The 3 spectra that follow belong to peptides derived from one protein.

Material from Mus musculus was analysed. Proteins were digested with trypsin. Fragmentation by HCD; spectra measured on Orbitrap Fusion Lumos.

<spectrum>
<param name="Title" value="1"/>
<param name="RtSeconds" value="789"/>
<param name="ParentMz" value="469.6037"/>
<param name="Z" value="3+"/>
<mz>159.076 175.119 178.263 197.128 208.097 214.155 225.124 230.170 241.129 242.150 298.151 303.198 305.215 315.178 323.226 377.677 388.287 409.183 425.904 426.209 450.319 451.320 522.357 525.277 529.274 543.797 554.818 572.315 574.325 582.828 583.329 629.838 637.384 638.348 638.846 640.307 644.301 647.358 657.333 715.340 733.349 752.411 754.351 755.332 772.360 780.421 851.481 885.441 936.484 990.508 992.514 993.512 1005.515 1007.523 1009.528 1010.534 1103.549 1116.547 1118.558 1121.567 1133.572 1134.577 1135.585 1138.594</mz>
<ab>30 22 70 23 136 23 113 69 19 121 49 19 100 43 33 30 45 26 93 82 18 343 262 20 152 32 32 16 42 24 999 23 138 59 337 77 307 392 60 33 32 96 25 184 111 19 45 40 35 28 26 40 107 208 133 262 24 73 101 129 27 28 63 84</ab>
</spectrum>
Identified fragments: 451.320 = y1, 522.357 = y2, 637.384 = y3, 752.411 = y4, 851.481 = y5, 554.818 = y7²⁺, 583.329 = y8²⁺, 647.358 = y9²⁺, 242.150 = b2, 885.441 = b8, 574.325 = y8-H2O²⁺, 638.348 = y9-H2O²⁺, 638.846 = y9-NH3²⁺, 225.124 = b2-NH3, 214.155 = a2, 159.076 = GT internal, 315.178 = GTR internal, 305.215 = cleaved tag
Match: LQGTRVDDAK[TMTpro]
Probability: 99%

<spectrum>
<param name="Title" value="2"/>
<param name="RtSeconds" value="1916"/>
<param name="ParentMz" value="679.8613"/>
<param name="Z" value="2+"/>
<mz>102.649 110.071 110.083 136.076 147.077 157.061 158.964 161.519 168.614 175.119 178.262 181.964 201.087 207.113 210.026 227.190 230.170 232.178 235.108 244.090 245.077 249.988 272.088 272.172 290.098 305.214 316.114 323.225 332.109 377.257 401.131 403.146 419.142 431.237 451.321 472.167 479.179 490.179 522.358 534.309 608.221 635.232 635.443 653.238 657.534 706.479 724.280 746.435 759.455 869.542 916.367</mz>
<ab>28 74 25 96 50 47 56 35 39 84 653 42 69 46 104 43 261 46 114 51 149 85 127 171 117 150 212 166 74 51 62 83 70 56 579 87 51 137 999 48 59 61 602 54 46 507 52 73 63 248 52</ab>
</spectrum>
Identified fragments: 451.321 = y1, 522.358 = y2, 635.443 = y3, 706.479 = y4, 869.542 = y5, 290.098 = b3, 419.142 = b4, 490.179 = b5, 653.238 = b6, 724.280 = b7, 157.061 = b2-H2O, 272.088 = b3-H2O, 401.131 = b4-H2O, 472.167 = b5-H2O, 635.232 = b6-H2O, 147.077 = a2, 201.087 = EA internal, 207.113 = AY-CO internal, 235.108 = AY internal, 245.077 = DE internal, 316.114 = DEA internal, 332.109 = SDE internal, 403.146 = SDEA internal, 479.179 = DEAY internal, 136.076 = imm(Y), 305.214 = cleaved tag
Match: SSDEAYAIAK[TMTpro]
Probability: 99%

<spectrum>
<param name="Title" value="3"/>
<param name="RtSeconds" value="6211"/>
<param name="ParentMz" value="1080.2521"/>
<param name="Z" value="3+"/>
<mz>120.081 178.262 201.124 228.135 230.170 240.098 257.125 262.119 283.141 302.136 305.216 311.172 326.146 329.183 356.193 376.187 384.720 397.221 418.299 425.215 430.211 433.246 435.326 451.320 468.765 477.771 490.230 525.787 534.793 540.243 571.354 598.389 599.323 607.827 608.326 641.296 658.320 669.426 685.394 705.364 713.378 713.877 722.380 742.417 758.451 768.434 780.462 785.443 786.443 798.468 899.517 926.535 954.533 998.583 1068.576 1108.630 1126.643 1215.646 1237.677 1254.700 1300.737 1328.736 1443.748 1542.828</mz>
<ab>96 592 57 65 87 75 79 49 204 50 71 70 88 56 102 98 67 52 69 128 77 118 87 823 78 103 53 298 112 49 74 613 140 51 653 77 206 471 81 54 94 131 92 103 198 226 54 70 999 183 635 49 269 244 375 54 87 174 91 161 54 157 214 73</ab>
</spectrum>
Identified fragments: 451.320 = y1, 598.389 = y2, 669.426 = y3, 798.468 = y4, 899.517 = y5, 998.583 = y6, 1126.643 = y7, 1254.700 = y8, 418.299 = b1, 571.354 = b2, 685.394 = b4, 786.443 = b5, 954.533 = b7, 477.771 = b7²⁺, 1068.576 = b8, 534.793 = b8²⁺, 1215.646 = b9, 608.326 = b9²⁺, 1328.736 = b10, 1443.748 = b11, 722.380 = b11²⁺, 1542.828 = b12, 780.462 = y4-H2O, 1108.630 = y7-H2O, 1237.677 = y8-NH3, 768.434 = b5-H2O, 384.720 = b5-H2O²⁺, 433.246 = b6-H2O²⁺, 468.765 = b7-H2O²⁺, 525.787 = b8-H2O²⁺, 599.323 = b9-H2O²⁺, 713.378 = b11-H2O²⁺, 758.451 = a5, 926.535 = a7, 1300.737 = a10, 201.124 = TV internal, 228.135 = VQ internal, 257.125 = QQ internal, 262.119 = NF internal, 283.141 = PAN internal, 302.136 = TEA internal, 311.172 = TVQ-H2O internal, 329.183 = TVQ internal, 356.193 = VQQ internal, 376.187 = FLD internal, 430.211 = PANF internal, 490.230 = NFLD internal, 658.320 = PANFLD internal, 120.081 = imm(F), 305.216 = cleaved tag, 713.877 = b11-H2O²⁺ M+1
Match: [TMTpro]-LH[Oxidation]GGTPANFLDVGGGATVQQVTEAFK[TMTpro]
Probability: 90%

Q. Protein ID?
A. Succinate--CoA ligase [ADP-forming] subunit beta, mitochondrial (Sucla2, Q9Z2I9).

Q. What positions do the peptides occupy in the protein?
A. SSDEAYAIAK (79-88), LHGGTPANFLDVGGGATVQQVTEAFK (337-362), LQGTRVDDAK (408-417).

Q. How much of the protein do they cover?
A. The covered part amounts to 46 of 463 residues (10%).